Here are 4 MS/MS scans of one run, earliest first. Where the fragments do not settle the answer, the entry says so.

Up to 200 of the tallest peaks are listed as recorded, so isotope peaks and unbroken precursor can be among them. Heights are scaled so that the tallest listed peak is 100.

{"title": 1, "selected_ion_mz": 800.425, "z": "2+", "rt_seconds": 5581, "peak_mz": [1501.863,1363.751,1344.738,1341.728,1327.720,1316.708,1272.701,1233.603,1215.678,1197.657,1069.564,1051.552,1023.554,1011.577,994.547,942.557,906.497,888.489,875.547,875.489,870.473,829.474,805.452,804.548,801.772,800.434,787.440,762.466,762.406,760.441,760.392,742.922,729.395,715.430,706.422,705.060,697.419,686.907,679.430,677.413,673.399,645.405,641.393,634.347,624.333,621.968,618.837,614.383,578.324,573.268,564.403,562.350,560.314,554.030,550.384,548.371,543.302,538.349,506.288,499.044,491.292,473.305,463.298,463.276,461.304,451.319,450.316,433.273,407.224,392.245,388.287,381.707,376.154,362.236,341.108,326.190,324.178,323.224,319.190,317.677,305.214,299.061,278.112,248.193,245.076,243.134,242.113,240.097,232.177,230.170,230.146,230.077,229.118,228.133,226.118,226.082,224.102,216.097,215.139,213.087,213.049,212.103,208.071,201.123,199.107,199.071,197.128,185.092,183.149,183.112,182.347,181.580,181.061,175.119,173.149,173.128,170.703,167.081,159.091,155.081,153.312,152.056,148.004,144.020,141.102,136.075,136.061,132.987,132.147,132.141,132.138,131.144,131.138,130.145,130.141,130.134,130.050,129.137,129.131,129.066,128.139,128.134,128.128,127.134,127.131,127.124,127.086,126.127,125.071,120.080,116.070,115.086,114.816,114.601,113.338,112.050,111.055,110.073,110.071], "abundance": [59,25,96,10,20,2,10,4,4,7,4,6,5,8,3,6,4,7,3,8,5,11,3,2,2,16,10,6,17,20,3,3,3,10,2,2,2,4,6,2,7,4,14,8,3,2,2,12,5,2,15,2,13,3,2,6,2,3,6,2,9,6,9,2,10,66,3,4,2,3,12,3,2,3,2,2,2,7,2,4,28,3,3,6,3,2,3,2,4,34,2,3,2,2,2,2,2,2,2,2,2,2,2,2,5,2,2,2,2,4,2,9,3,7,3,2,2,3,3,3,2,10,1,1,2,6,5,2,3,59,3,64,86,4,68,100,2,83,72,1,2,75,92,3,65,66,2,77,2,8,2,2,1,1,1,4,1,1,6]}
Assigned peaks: reporter ion at 130.13, reporter ion at 128.13, reporter ion at 131.14, reporter ion at 129.14, reporter ion at 126.13, reporter ion at 128.13, reporter ion at 129.13, reporter ion at 130.14, y1+ at 451.32, reporter ion at 127.12, reporter ion at 127.13, reporter ion at 131.14, reporter ion at 132.14, tag ion at 305.21, b2-H3PO4+ at 560.31, y2+ at 614.38, y4+ at 829.47, y3+ at 715.43, b4-H3PO4+ at 787.44, b1+ at 491.29, a1+ at 463.30, y6-H3PO4+ at 1011.58, b3-H3PO4+ at 673.40, b5-H3PO4+ at 888.49, b6-H3PO4+ at 1051.55, imm. Y at 136.08, y5+ at 942.56, y6-H3PO4++ at 506.29, reporter ion at 130.15, reporter ion at 132.14, imm. W at 159.09, reporter ion at 127.13, reporter ion at 132.15, y3-H2O+ at 697.42, reporter ion at 128.14
Best hit: [+304.2071]-WS[+79.9663]LNTYK[+304.2071], probability 99%
Molecular formula: C59[13C]14H113N12[15N]4O21P; Observed mass: 1598.835 Da; Order taken from the database: none

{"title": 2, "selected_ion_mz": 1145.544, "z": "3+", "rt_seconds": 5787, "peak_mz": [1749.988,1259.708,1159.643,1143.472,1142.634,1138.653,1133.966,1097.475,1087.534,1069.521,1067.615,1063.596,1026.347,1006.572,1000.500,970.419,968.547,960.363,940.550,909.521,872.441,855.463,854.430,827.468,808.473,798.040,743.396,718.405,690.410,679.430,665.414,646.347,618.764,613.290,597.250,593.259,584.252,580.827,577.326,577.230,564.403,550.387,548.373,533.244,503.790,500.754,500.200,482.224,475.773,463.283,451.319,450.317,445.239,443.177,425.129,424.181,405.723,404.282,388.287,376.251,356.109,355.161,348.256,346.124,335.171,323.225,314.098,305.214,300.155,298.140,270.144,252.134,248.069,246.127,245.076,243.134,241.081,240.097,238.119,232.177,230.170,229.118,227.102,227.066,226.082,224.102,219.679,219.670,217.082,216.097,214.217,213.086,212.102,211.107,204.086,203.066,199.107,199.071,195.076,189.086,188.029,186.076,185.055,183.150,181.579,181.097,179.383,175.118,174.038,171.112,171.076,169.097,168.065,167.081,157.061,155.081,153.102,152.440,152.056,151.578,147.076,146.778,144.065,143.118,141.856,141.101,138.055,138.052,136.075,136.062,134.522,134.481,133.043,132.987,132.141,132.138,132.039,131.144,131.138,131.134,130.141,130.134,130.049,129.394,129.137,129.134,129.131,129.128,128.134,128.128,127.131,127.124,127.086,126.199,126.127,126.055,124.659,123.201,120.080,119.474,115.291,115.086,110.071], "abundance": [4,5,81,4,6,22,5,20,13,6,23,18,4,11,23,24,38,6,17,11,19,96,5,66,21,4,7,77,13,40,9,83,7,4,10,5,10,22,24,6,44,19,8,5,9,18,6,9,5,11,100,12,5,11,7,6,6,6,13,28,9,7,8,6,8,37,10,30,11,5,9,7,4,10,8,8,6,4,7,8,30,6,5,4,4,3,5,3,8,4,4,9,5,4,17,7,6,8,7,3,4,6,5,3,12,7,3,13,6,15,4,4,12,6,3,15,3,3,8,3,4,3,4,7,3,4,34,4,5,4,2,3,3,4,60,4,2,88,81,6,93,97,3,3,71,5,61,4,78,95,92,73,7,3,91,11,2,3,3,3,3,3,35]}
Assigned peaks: y1+ at 451.32, reporter ion at 130.13, reporter ion at 128.13, reporter ion at 130.14, reporter ion at 127.13, reporter ion at 126.13, reporter ion at 131.14, b4-H3PO4+ at 646.35, reporter ion at 131.14, reporter ion at 128.13, reporter ion at 127.12, reporter ion at 129.14, reporter ion at 129.13, reporter ion at 132.14, y2+ at 564.40, y3+ at 679.43, tag ion at 305.21, b1+ at 376.25, b3+ at 577.33, b6+ at 970.42, b7-H3PO4+ at 1000.50, y8++ at 580.83, y4+ at 808.47, b6-H3PO4+ at 872.44, y7+ at 1063.60, b8-H3PO4+ at 1087.53, y5+ at 909.52, int(PTED) at 443.18, b2+ at 463.28, int(LEG) at 300.16, y6+ at 1006.57, int(PGPTED) at 597.25, int(PGPTE) at 482.22, y6++ at 503.79, a1+ at 348.26, int(PGP) at 252.13, int(PEQ) at 355.16, b5-H3PO4+ at 743.40, y8-H2O+ at 1142.63, int(TED) at 346.12, reporter ion at 131.13, y9+ at 1259.71, reporter ion at 129.13, reporter ion at 132.14, reporter ion at 129.13, imm. C(cam) at 133.04
Best hit: [+304.2071]-ASNS[+79.9663]PEQSSC[+57.0215]LEGLDSEVPGPTEDLK[+304.2071], probability 99%
Molecular formula: C128[13C]14H231N32[15N]4O57PS; Observed mass: 3433.610 Da; Order taken from the database: S4-E6, Q7-E17

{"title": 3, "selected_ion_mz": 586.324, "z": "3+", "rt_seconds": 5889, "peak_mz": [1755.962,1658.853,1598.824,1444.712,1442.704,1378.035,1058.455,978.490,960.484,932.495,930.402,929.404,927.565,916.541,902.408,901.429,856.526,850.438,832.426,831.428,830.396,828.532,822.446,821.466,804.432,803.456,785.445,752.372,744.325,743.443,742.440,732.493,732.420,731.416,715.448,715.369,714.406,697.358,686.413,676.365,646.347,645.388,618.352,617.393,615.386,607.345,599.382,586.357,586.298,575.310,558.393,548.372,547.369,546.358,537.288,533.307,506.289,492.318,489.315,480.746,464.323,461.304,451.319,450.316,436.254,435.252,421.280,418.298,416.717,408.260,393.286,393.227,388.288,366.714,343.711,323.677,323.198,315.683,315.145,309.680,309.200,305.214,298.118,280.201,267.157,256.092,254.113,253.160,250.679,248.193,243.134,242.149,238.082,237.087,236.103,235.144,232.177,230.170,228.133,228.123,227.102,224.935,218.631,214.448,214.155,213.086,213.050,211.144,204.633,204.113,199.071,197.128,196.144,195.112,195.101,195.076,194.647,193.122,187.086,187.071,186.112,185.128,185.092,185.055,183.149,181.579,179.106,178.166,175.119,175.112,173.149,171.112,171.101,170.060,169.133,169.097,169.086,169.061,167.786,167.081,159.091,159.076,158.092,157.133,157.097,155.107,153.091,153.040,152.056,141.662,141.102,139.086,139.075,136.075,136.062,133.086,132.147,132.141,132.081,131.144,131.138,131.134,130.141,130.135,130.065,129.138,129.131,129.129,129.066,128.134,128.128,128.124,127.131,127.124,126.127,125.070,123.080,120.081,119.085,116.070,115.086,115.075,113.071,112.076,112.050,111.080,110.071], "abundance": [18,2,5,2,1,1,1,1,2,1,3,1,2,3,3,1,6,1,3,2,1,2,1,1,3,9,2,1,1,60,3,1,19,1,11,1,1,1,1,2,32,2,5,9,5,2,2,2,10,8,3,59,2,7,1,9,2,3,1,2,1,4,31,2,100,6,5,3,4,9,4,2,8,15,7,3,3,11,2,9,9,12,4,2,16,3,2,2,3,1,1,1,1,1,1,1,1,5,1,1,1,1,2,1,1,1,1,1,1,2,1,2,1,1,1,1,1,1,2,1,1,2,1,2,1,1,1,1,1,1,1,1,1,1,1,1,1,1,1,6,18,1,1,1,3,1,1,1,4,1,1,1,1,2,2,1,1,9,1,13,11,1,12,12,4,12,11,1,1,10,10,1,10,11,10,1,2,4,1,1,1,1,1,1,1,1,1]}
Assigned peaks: b1+ at 436.25, b4+ at 743.44, y2+ at 548.37, y1+ at 451.32, y4-H3PO4+ at 732.42, y4-H3PO4++ at 366.71, reporter ion at 131.14, reporter ion at 130.14, reporter ion at 130.14, tag ion at 305.21, reporter ion at 129.14, reporter ion at 127.12, a4+ at 715.45, reporter ion at 129.13, reporter ion at 131.14, reporter ion at 128.13, reporter ion at 127.13, reporter ion at 128.13, reporter ion at 126.13, b2+ at 533.31, y3-H3PO4+ at 617.39, y5-H3PO4+ at 803.46, reporter ion at 132.14, y3-H3PO4++ at 309.20, a1+ at 408.26, b5+ at 856.53, int(PPLI) at 421.28, y6-H3PO4+ at 916.54, int(PPLIA) at 492.32, b6+ at 927.57, a5+ at 828.53, int(PPLIAD) at 607.35, int(IA) at 185.13, int(PL) at 211.14, y4+ at 830.40, int(AD) at 187.07, int(PP) at 195.11, int(AD-CO) at 159.08, int(IA-CO) at 157.13, y5+ at 901.43, reporter ion at 131.13, reporter ion at 128.12, y3+ at 715.37, int(PL-CO) at 183.15, y3-H2O+ at 697.36, reporter ion at 129.13, reporter ion at 132.15
Best hit: [+304.2071]-MPPLIADS[+79.9663]PK[+304.2071], probability 99%
Molecular formula: C64[13C]14H132N13[15N]4O23PS; Observed mass: 1755.950 Da; Order taken from the database: P3-L4

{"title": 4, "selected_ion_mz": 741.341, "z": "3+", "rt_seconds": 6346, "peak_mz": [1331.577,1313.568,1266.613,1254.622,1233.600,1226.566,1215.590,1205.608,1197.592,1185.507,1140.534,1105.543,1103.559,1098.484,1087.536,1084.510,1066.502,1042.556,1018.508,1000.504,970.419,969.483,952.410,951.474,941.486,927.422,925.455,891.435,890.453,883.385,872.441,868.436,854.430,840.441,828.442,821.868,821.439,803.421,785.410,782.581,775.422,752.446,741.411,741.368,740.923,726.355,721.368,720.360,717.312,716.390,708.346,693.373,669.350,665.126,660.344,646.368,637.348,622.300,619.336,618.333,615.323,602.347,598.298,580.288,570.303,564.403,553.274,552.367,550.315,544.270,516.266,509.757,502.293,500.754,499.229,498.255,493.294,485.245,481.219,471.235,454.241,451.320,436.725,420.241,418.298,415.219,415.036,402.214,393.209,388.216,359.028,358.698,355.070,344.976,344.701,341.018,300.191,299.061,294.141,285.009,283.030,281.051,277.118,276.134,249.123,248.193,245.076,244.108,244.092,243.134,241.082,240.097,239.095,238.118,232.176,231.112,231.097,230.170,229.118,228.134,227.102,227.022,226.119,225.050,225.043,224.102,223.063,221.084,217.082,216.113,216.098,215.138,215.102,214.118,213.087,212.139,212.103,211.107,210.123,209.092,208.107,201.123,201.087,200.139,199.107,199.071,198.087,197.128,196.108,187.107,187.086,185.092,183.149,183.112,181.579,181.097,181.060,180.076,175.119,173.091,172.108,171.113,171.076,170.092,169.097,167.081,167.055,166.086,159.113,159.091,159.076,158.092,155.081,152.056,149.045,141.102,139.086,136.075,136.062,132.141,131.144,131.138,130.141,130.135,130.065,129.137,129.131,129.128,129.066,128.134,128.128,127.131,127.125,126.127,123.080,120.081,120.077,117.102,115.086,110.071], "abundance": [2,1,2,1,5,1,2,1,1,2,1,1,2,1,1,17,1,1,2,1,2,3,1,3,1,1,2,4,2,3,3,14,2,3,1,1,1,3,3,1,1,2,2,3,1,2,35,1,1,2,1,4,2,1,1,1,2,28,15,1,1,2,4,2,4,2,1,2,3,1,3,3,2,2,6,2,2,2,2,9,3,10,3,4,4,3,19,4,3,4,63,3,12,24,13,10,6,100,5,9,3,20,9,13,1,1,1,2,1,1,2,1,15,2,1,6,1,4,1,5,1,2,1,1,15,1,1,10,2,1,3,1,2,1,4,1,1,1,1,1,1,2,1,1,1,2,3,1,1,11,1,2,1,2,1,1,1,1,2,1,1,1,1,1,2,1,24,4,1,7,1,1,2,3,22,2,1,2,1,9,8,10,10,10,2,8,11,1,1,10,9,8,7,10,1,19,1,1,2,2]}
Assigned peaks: imm. F at 120.08, b4-H3PO4+ at 619.34, y2-H2O+ at 276.13, reporter ion at 129.13, reporter ion at 130.14, reporter ion at 131.14, reporter ion at 128.13, reporter ion at 130.14, reporter ion at 126.13, y2-NH3+ at 277.12, reporter ion at 128.13, reporter ion at 132.14, reporter ion at 129.14, reporter ion at 131.14, reporter ion at 127.13, reporter ion at 127.13, imm. W at 159.09, b10-H3PO4+ at 1233.60, y2+ at 294.14, y1+ at 166.09, y8+ at 891.44, y3+ at 393.21, b6-H3PO4+ at 803.42, b3+ at 550.32, b6-H2O+ at 883.39, b2+ at 493.29, b8-H3PO4+ at 1018.51, b9-H2O+ at 1185.51, b7-H2O+ at 970.42, b7-H3PO4+ at 890.45, b10+ at 1331.58, b5-H3PO4+ at 716.39, b9-H3PO4+ at 1105.54, b8-H2O+ at 1098.48, b10-H2O+ at 1313.57, reporter ion at 129.13, b4+ at 717.31
Best hit: [+304.2071]-STGS[+79.9663]PSSQSQPGTGWVQF, probability 75%; else [+304.2071]-STGSPS[+79.9663]SQSQPGTGWVQF, probability 10%
Localization is not certain.
Observed mass: 2221.001 Da

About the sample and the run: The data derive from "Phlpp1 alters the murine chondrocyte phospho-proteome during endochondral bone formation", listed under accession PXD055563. Material from Mus musculus was analysed. Sample details: material: chondrocytes; extract: phosphopeptide enriched (Fe-NTA); fraction: 08. Protease for the digest: trypsin. Recorded on Orbitrap Fusion Lumos.